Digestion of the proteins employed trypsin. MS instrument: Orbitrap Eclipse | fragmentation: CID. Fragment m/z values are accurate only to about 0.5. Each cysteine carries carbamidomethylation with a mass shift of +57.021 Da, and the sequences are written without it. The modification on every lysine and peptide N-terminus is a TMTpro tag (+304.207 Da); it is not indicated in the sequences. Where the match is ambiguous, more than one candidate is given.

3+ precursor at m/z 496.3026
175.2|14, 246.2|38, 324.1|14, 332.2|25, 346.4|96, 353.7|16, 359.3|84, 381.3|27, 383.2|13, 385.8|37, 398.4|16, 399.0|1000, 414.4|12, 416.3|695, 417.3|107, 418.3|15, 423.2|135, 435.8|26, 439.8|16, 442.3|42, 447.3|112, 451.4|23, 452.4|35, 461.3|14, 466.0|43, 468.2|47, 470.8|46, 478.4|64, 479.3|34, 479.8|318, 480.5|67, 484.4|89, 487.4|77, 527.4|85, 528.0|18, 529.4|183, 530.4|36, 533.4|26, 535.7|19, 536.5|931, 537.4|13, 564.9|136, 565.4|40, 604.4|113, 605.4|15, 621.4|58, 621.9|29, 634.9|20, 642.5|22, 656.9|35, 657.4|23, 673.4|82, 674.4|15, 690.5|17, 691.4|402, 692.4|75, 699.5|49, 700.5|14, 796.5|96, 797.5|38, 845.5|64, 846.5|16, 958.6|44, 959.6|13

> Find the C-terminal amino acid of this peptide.
That is arginine (R).

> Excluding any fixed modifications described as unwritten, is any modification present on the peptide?
No, nothing to report.

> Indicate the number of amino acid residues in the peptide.
Residues: 12.

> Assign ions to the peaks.
246.2 (y(2) +AR), 359.3 (y(3) +I), 416.3 (y(4) +G), 529.4 (y(5) +L), 642.5 (y(6) +L), 699.5 (y(7) +G), 796.5 (y(8) +P), 399.0 (y(8)²⁺), 442.3 (y(9)²⁺ +S), 533.4 (b(2) +LD), 604.4 (b(3) +A), 691.4 (b(4) +S), 346.4 (b(4)²⁺), 845.5 (b(6) +PG), 423.2 (b(6)²⁺), 958.6 (b(7) +L), 479.8 (b(7)²⁺), 536.5 (b(8)²⁺ +L), 564.9 (b(9)²⁺ +G), 621.4 (b(10)²⁺ +I), 656.9 (b(11)²⁺ +A), 673.4 (b(4)-H2O), 470.8 (b(7)-H2O²⁺), 527.4 (b(8)-H2O²⁺), 417.3 (y(4) 13C), 530.4 (y(5) 13C), 605.4 (b(3) 13C), 674.4 (b(4)-H2O 13C), 692.4 (b(4) 13C), 700.5 (y(7) 13C), 797.5 (y(8) 13C), 846.5 (b(6) 13C), 959.6 (b(7) 13C)

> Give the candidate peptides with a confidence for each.
LDASPGLLGIAR
Chance of being right: 0.99

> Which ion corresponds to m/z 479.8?
That peak, m/z 479.8, is b(7)²⁺: the first 7 residues (LDASPGL), charge 2+.

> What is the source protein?
Methyltransferase (KY5_6657, A0A291QJQ8), residues 69 to 80.

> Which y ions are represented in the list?
y2, y3, y4, y5, y6, y7, y8 and y9.